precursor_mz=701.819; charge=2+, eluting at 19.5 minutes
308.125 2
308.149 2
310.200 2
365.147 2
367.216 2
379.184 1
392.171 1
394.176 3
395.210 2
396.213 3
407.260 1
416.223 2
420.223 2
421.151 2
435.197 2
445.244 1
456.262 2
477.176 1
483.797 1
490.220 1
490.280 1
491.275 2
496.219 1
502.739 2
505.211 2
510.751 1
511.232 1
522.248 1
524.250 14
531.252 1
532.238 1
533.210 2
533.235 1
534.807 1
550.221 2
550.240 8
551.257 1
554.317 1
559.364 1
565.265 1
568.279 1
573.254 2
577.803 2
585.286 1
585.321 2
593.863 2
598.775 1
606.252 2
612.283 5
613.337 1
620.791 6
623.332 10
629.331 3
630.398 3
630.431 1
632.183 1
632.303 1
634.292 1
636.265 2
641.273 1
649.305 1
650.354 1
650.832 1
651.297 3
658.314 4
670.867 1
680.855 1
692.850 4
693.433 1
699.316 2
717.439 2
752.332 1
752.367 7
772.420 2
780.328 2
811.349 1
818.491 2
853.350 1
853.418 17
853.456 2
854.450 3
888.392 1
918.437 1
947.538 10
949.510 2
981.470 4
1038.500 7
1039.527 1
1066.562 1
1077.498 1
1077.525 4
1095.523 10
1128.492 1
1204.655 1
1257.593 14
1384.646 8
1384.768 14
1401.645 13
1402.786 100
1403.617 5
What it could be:
* SGYGGQTEVEYGR (near certain)
PTMs: none | Formula: C59H87N17O23 | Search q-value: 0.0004 | Measured neutral mass: 1401.623 Da
Labelled peaks:
308.125	b3
365.147	b4
395.210	y3
510.751	y9-H2O++
511.232	y9-NH3++
524.250	y4
533.210	b6-NH3
550.240	b6
620.791	y11-H2O++
623.332	y5
649.305	y12-H2O++
658.314	y12++
752.332	a8
752.367	y6
780.328	b8
853.418	y7
981.470	y8
1038.500	y9
1077.498	y10-H2O
1095.523	y10

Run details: The analysed material came from Arabidopsis thaliana. Seedling proteins extracted in sucrose/Tris buffer, anti-GFP magnetic bead immunoprecipitation, DTT reduction, iodoacetamide alkylation, trypsin digestion; Easy-nLC 1200 coupled to timsTOF Pro LC-MS/MS. Sample details: material: seedlings; time: 10 days; extract: anti-GFP immunoprecipitation. Cleavage enzyme: trypsin. The mass spectrometer used was timsTOF Pro, with CID as the fragmentation method.